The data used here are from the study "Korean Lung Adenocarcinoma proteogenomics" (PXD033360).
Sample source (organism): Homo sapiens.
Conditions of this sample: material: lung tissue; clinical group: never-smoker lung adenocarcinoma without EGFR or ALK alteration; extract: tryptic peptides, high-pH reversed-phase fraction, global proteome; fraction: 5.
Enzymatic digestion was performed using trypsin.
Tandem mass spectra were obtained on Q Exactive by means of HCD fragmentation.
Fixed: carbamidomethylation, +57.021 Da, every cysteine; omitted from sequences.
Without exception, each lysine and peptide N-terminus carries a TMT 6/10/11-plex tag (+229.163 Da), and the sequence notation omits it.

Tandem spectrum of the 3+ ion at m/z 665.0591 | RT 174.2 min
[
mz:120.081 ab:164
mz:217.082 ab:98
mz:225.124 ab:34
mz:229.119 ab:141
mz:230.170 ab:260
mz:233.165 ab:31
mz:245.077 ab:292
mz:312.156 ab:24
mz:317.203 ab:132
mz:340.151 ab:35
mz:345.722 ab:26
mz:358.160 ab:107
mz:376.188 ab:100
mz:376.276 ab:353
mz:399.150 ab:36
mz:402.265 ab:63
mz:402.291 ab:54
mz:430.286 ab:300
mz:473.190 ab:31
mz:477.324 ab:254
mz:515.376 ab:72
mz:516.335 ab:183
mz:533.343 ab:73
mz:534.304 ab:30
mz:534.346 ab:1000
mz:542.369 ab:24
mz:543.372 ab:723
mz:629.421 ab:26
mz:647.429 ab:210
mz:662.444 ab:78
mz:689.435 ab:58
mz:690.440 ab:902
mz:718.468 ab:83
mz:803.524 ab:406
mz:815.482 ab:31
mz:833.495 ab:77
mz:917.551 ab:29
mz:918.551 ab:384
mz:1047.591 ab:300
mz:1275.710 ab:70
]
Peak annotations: 376.28 (y1+ +K) | 477.32 (y2+ +T) | 534.35 (y3+ +G) | 647.43 (y4+ +I) | 718.47 (y5+ +A) | 833.50 (y6+ +D) | 317.20 (b1+ +S) | 430.29 (b2+ +I) | 543.37 (b3+ +I) | 690.44 (b4+ +F) | 803.52 (b5+ +I) | 918.55 (b6+ +D) | 1047.59 (b7+ +E) | 1275.71 (b9+ +LD) | 516.34 (y3-H2O+) | 629.42 (y4-H2O+) | 815.48 (y6-H2O+) | 402.29 (a2+) | 515.38 (a3+) | 662.44 (a4+) | 217.08 (int DE-CO) | 229.12 (int ID) | 245.08 (int DE) | 340.15 (int IDE-H2O) | 358.16 (int IDE) | 376.19 (int FID) | 473.19 (int DELD) | 120.08 (imm(F)) | 230.17 (intact tag)
Plausible peptides:
1. SIIFIDELDAIGTK (confidence 99%)
Elemental formula: C86[13C]8H155N17[15N]2O27
Theoretical neutral mass: 1992.1549 Da
Precursor mass error: +0.3 ppm
Backbone bonds with an ion: 13 of 13
Protein: 26S proteasome regulatory subunit 6A (PSMC3, P17980)
Taxon: Homo sapiens
Precursor neutral mass: 1992.155 Da
Peptide ends: one end was not made by the enzyme
Stretches of unproven order: none